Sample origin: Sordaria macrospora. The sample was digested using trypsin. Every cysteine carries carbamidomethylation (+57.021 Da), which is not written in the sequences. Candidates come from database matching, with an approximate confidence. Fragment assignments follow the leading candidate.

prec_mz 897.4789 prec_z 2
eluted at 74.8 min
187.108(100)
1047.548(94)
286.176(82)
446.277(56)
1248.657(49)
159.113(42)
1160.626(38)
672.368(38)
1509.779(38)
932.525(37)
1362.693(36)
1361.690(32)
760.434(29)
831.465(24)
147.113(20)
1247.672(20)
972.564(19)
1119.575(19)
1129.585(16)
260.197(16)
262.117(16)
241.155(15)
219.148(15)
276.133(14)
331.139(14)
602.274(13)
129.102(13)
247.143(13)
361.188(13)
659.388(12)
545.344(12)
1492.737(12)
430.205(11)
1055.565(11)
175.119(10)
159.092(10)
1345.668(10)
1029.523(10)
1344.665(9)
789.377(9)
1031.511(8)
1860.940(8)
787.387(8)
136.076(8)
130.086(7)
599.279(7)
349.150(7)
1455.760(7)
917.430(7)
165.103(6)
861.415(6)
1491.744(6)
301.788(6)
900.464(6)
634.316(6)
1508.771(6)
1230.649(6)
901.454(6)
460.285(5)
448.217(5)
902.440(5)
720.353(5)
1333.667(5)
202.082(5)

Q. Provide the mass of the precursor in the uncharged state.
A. 1792.943 Da, which is the difference m/z − 1.00728 multiplied by 2.

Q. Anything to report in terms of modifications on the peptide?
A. None.

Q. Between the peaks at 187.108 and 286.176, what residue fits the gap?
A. The observed gap, 99.068, agrees with the residue mass of valine (V), 99.068.

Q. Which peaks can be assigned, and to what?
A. 187.11 -> b(2), 1047.55 -> y(9), 286.18 -> b(3), 446.28 -> y(3), 159.11 -> a(2), 1160.63 -> y(10), 932.53 -> y(8), 760.43 -> y(6), 831.47 -> y(7), 147.11 -> y(1), 1247.67 -> y(11), 260.20 -> y(2), 262.12 -> internal FN, 219.15 -> internal VF-CO, 331.14 -> internal FNS-H2O, 129.10 -> y(1)-H2O, 247.14 -> internal VF, 361.19 -> internal VFN, 659.39 -> y(5), 545.34 -> y(4), 159.09 -> immonium W, 130.09 -> y(1)-NH3, 349.15 -> internal FNS, 1491.74 -> y(13)-NH3, 634.32 -> b(6), 1508.77 -> y(13), 448.22 -> internal VFNS, 202.08 -> internal NS

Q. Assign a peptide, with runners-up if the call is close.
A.
1. SVVFNSIDTATNVWIK: confident
Further peaks fit a co-eluting peptide: AFGFAESHLSSNTLVTQLDPDAITR (3+, m/z 897.45): 175.12 -> y(1), 276.13 -> b(3), 460.29 -> y(4), 672.37 -> y(6), 1129.59 -> y(10)